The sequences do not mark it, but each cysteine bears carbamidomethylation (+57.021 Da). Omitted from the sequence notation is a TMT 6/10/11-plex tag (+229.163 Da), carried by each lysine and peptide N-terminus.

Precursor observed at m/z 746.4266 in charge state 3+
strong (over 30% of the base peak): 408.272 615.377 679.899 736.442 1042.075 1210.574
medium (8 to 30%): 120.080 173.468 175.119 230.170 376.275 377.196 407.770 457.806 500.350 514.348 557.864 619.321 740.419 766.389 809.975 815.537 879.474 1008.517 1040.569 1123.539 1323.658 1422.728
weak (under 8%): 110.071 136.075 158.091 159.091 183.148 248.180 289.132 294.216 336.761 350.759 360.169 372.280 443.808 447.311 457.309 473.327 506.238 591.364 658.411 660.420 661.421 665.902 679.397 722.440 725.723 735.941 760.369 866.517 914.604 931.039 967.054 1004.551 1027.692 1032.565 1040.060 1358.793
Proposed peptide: KLDVISN[+0.9840]ELFIEAMR (confident)
Mods: deamidation on N7 | Chemical formula: C95[13C]8H171N21[15N]2O29S | Calculated mass: 2236.2543 Da | Mass error: +1.6 ppm | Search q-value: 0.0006 | Source protein: Fructose-1,6-bisphosphatase (CTHT_0042460, G0SAJ0) | Position in protein: 82-96 | Protein's organism: Chaetomium thermophilum | Order not fixed by the main ion series: A13-M14
Peak labels:
m/z 120.080: Imm-F
m/z 158.091: y1-NH3
m/z 175.119: y1
m/z 230.170: whole tag
m/z 289.132: y2-NH3
m/z 294.216: b1^2
m/z 350.759: b2^2
m/z 360.169: y3-NH3
m/z 377.196: y3
m/z 408.272: b3^2
m/z 457.806: b4^2
m/z 506.238: y4
m/z 514.348: b5^2
m/z 557.864: b6^2
m/z 615.377: b7^2
m/z 619.321: y5
m/z 679.899: b8^2
m/z 736.442: b9^2
m/z 740.419: p-H2O^3
m/z 760.369: y13-H2O^2
m/z 766.389: y6
m/z 809.975: b10^2
m/z 815.537: b3
m/z 866.517: b11^2
m/z 879.474: y7
m/z 914.604: b4
m/z 931.039: b12^2
m/z 1008.517: y8
m/z 1027.692: b5
m/z 1123.539: y9
m/z 1210.574: y10
m/z 1323.658: y11
m/z 1358.793: b8
m/z 1422.728: y12

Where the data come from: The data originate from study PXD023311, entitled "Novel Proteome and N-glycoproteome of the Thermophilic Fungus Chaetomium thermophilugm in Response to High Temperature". Sample origin: Thermochaetoides thermophila. The sample: strain: CGMCC 3.17990; material: mycelium; medium: CCM medium; time: 3 days growth; temperature: 30, 50 and 55 °C mixed in one TMT set; fraction: 3. The proteins had been digested by trypsin. Acquisition details: instrument Q Exactive Plus, fragmentation HCD.